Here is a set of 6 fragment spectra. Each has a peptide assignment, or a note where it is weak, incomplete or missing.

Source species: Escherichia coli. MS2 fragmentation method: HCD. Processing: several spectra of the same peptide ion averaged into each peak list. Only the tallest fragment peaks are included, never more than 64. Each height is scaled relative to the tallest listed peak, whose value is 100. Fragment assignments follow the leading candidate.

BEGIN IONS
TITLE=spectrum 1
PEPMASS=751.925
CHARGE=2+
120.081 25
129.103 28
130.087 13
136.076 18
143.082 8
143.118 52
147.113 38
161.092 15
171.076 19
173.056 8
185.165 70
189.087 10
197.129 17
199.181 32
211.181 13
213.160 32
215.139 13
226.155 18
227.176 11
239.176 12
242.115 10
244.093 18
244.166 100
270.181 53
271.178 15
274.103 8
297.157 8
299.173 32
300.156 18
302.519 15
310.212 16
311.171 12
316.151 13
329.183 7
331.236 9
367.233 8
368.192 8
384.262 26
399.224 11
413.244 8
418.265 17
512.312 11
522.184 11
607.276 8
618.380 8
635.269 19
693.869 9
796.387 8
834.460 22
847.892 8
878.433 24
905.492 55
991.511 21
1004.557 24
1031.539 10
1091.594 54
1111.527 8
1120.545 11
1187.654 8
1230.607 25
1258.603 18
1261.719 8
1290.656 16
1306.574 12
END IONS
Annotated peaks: y9 = 905.492, y11 = 1091.594, a2 = 143.118, y1 = 147.113, b4 = 299.173, y1-H2O = 129.103, y10 = 1004.557, y8 = 834.460, y4 = 418.265, a4 = 271.178, internal-DSL = 316.151, y1-NH3 = 130.087, y3 = 331.236, y12-NH3 = 1187.654, y6 = 618.380, y13 = 1261.719, internal-AGLS = 329.183
Proposed sequence: GIAGLSVATDSLSAIK
Probability correct: 99%
Molecular formula: C65H115N17O23; Intensity explained: 32%; Species: Escherichia coli

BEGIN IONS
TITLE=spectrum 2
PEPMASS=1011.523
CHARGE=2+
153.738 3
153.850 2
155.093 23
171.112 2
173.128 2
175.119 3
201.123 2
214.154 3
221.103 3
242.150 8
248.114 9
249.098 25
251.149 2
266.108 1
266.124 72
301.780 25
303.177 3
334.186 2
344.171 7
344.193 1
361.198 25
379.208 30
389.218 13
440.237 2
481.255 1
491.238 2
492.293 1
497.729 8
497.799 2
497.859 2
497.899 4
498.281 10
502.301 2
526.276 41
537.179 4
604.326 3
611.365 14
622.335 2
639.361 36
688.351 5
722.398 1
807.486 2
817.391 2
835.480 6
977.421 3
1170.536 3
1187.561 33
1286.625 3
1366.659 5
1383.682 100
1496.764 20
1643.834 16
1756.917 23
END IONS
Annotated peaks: y11 = 1383.682, b2 = 266.124, b4 = 526.276, b5 = 639.361, y9 = 1187.561, b3 = 379.208, b3-H2O = 361.198, b2-NH3 = 249.098, y14 = 1756.917, y12 = 1496.764, y13 = 1643.834, a5 = 611.365, internal-QLF = 389.218, a4 = 498.281, b2-H2O = 248.114, internal-QL = 242.150, b7 = 835.480, y5 = 688.351, y11-NH3 = 1366.659, y1 = 175.119, y10 = 1286.625, internal-QL-CO = 214.154, y2 = 303.177, y7 = 977.421, y9-NH3 = 1170.536, y3 = 440.237, a7 = 807.486, y6 = 817.391, b5-NH3 = 622.335, internal-QLFL = 502.301
Proposed sequence: HQLFLPVPLC(cam)ETFHQR
Probability correct: 99%
Molecular formula: C93H140N26O23S; Intensity explained: 83%

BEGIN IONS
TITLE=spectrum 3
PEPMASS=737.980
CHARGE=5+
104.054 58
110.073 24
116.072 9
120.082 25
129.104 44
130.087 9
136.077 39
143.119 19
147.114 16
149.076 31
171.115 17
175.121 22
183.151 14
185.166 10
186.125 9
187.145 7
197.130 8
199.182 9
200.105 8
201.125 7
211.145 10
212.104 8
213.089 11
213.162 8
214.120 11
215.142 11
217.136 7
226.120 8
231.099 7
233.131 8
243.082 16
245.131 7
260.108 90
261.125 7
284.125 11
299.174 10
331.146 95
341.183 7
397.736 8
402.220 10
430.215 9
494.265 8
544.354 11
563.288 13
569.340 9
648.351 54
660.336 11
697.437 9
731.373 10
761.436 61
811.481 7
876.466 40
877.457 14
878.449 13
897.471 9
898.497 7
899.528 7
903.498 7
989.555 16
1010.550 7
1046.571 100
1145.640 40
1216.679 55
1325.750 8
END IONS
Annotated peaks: y9 = 1046.571, y6 = 761.436, M immonium = 104.054, y11 = 1216.679, y5 = 648.351, y10 = 1145.640, y7 = 876.466, Y immonium = 136.077, F immonium = 120.082, y1 = 175.121, a2 = 143.119, b2 = 171.115, y8 = 989.555, internal-LP-CO = 183.151, y7 isotope = 877.457, y7 2nd isotope = 878.449, internal-IT = 215.142, internal-QAV = 299.174, internal-LP = 211.145, internal-QA = 200.105, internal-IT-H2O = 197.130, internal-PF-CO = 217.136, internal-PF = 245.131, internal-IT-CO = 187.145
Proposed sequence: GLN(deam)KDILC(cam)QYVEYITNIRM(ox)QAVGLDLPFQTR
Probability correct: 55%
Alternatives: GLNKDILC(cam)QYVEYITN(deam)IRM(ox)QAVGLDLPFQTR (confidence 30%)
The fragments leave the site open.
Species: Escherichia coli

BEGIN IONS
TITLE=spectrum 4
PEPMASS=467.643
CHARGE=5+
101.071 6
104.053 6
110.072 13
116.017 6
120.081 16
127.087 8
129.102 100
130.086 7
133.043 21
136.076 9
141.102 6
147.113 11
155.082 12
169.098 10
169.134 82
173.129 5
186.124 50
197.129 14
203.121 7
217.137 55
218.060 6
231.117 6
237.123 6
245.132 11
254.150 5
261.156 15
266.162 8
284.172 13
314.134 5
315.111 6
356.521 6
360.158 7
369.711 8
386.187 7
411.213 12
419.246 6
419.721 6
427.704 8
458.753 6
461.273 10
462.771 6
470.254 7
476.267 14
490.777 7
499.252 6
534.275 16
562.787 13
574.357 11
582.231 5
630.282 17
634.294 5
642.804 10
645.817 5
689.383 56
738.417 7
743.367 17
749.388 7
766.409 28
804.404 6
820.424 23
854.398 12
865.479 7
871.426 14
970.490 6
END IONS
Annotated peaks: y1-H2O = 129.102, b2 = 186.124, C(cam) immonium = 133.043, y5 = 743.367, y4 = 630.282, y8(2+) = 534.275, y6 = 871.426, b9(2+) = 476.267, H immonium = 110.072, y9(2+) = 562.787, y2 = 284.172, b8-NH3(2+) = 411.213, y1 = 147.113, y10(2+) = 642.804, b2-NH3 = 169.098, y6-NH3(2+) = 427.704, y2-H2O = 266.162, y3 = 470.254, y1-NH3 = 130.086, y8(3+) = 356.521, b8(2+) = 419.721, internal-C(cam)GP = 315.111, y7 = 970.490, Q immonium = 101.071, b5 = 499.252, y10-NH3(2+) = 634.294, internal-GPV = 254.150, internal-PTD = 314.134
Proposed sequence: GKPTDKPNLVC(cam)GPVQIC(cam)WHK
Probability correct: 99%
Molecular formula: C103H164N30O28S2; Intensity explained: 45%

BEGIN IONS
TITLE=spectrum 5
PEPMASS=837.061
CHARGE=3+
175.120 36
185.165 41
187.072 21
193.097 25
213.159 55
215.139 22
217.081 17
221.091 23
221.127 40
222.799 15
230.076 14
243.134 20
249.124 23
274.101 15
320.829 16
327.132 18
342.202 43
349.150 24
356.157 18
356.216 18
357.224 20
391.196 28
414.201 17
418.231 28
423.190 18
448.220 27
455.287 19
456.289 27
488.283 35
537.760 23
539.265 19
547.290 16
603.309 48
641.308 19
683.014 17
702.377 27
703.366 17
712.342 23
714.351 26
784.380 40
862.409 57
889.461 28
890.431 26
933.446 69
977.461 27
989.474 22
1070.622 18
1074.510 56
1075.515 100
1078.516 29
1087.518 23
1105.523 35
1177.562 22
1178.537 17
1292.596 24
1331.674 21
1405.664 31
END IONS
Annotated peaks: b10 = 1075.515, y8 = 933.446, y7 = 862.409, y5 = 603.309, y1 = 175.120, y4 = 488.283, internal-YQV = 391.196, y6 = 702.377, b4 = 448.220, a2 = 193.097, b3 = 349.150, b2 = 221.091, b5 = 547.290, internal-SAD = 274.101
Proposed sequence: GYQVVLTC(cam)GPSADDLAC(cam)VDEIAR
Probability correct: 99%
Molecular formula: C105H169N29O38S2; Intensity explained: 33%; Species: Escherichia coli

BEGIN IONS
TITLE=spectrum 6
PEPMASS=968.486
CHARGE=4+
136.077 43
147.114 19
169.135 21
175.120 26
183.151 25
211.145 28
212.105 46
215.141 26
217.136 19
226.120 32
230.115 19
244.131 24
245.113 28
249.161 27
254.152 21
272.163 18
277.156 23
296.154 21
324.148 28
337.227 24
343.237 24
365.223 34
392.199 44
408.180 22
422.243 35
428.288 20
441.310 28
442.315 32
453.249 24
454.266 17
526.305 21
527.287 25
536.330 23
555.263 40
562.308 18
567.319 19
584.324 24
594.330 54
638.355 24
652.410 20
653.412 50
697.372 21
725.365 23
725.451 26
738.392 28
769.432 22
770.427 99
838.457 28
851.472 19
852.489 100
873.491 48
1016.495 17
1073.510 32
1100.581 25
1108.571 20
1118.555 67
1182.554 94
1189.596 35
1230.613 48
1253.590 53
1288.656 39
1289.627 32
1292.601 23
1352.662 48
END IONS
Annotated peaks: y8 = 873.491, b18(2+) = 1073.510, b2 = 324.148, y3 = 343.237, a2 = 296.154, y1 = 147.114, b17(2+) = 1016.495
Proposed sequence: HWGETHSEAEVRELLEQNPSFVFFKPQSFAPVK
Probability correct: 60%